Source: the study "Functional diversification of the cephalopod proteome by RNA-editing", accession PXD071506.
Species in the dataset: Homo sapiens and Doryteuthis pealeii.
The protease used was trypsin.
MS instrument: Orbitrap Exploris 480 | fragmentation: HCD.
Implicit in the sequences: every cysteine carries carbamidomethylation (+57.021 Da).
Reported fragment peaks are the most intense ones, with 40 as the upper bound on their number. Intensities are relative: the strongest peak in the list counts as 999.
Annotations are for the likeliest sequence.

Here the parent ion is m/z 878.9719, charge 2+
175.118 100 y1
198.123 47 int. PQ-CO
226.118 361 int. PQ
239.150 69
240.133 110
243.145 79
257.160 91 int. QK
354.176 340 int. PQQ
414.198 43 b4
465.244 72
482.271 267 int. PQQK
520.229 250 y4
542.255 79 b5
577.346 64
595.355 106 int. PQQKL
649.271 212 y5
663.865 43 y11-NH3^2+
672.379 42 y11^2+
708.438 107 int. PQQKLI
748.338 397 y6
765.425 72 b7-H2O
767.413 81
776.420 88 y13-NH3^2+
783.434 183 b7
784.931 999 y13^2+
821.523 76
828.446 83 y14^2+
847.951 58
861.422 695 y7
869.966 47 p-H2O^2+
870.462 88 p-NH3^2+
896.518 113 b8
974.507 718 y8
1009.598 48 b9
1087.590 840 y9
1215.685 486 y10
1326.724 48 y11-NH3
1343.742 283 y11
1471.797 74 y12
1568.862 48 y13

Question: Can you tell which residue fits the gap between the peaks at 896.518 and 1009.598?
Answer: Spacing 113.080 -> leucine or isoleucine (L/I), residue mass 113.084.

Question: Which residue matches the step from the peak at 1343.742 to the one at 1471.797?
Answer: The gap comes to 128.055. The residue that fits is glutamine (Q), residue mass 128.059.

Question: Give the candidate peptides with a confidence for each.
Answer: TSPQQKLIIVEGCQR
Chance of being right: 0.99

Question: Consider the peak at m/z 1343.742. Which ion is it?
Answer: The signal at m/z 1343.742 corresponds to y11, namely the last 11 residues (QKLIIVEGCQR), charge 1+.

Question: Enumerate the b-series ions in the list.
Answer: b4, b5, b7, b8 and b9.

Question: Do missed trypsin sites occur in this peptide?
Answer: Missed sites: 1, after K6.